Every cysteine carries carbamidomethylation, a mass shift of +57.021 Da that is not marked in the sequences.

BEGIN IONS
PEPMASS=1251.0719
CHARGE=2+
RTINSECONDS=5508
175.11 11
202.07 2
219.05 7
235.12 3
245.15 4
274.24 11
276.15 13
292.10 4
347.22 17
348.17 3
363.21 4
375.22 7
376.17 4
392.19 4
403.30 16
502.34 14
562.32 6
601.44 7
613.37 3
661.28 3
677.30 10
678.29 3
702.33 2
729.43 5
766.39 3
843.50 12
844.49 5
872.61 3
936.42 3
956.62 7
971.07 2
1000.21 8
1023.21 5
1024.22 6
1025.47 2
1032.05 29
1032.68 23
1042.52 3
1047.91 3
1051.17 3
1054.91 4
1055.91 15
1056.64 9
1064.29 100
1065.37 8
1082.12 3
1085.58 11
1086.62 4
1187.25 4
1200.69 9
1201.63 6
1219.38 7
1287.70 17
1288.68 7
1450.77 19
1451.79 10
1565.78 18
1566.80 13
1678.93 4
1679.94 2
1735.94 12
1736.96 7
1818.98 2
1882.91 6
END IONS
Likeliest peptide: AM[Dioxidation]GVPMM[Oxidation]GLDYSDEINQVVEVR
How sure: 0.70
Runners-up: AM[Dioxidation]GVPM[Oxidation]MGLDYSDEINQVVEVR (prob. 0.15)
Positional isomers that this scan does not fully resolve.
Observed mass: 2500.129 Da
Fragment annotation (first sequence): 175.11 [y1], 235.12 [b2], 274.24 [y2], 292.10 [b3], 363.21 [a4], 403.30 [y3], 502.34 [y4], 601.44 [y5], 729.43 [y6], 766.39 [b7], 843.50 [y7], 844.49 [y7 iso1], 936.42 [b9], 956.62 [y8], 1055.91 [y18 2+], 1085.58 [y9], 1086.62 [y9 iso1], 1200.69 [y10], 1201.63 [y10 iso1], 1287.70 [y11], 1288.68 [y11 iso1], 1450.77 [y12], 1451.79 [y12 iso1], 1565.78 [y13], 1566.80 [y13 iso1], 1678.93 [y14], 1679.94 [y14 iso1], 1735.94 [y15], 1736.96 [y15 iso1], 1882.91 [y16]

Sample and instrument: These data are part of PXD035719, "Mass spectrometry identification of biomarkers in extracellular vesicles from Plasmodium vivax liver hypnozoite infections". Plasma EVs isolated by size-exclusion chromatography, digested with PreOmics kit, analysed on EASY-nLC 1200 with Orbitrap Fusion Lumos, DDA, 90 min gradient. Digestion protease: trypsin. Instrument = Orbitrap Fusion Lumos; fragmentation = HCD. Fragment masses are of low resolution, good to about 0.5 m/z.